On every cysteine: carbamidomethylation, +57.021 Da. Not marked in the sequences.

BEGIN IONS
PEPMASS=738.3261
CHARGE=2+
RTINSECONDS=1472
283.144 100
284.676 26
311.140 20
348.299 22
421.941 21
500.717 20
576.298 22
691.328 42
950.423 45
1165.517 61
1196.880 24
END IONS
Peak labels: a2 (283.144), b2 (311.140), y5 (576.298), y6 (691.328), y8 (950.423), y10 (1165.517)
Peptide candidates: {"YFSQCVDSNLDK": "90%"}
Calculated mass: 1474.6398 Da | Matched intensity: 72%

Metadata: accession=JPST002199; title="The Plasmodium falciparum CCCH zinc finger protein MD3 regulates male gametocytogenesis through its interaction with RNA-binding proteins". Conditions of this sample: organism: Plasmodium falciparum. Proteolytic enzyme: trypsin. The spectra were recorded with HCD fragmentation.